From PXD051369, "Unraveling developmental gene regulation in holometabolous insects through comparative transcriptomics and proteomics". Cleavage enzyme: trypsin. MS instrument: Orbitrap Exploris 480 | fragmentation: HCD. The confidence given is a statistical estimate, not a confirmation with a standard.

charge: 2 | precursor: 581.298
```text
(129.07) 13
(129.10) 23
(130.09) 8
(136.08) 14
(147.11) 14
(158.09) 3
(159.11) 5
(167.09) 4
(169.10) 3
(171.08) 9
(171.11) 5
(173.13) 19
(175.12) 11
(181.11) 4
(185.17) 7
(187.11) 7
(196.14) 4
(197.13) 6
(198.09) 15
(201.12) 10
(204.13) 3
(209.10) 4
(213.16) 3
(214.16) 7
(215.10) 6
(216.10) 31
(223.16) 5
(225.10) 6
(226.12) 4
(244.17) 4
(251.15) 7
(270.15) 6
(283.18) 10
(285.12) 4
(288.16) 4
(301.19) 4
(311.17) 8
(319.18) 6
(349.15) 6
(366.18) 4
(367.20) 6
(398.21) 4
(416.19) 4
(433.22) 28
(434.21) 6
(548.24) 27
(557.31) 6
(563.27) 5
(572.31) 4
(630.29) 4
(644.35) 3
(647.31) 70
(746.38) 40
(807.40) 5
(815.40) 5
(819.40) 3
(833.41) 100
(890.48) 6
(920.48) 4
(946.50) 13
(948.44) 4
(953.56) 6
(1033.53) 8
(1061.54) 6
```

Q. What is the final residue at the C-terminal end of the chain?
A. Arginine (R).

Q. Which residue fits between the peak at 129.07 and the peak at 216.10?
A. A difference of 87.03 is observed; it matches serine (S), residue mass 87.03.

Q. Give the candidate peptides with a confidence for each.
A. GASLSVVDNSGR
Conf.: 99%

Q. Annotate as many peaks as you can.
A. y1 175.12 | y4 433.22 | y5 548.24 | y6 647.31 | y7 746.38 | y8 833.41 | y9 946.50 | y10 1033.53 | b2 129.07 | b3 216.10 | y1-NH3 158.09 | y6-NH3 630.29 | y8-H2O 815.40 | b3-H2O 198.09 | b4-H2O 311.17 | b5-H2O 398.21 | SV-CO internal 159.11 | SV-H2O internal 169.10 | SL-CO internal 173.13 | SV internal 187.11 | SL internal 201.12 | VD internal 215.10 | SLS-H2O internal 270.15 | SLS internal 288.16

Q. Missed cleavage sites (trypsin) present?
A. No.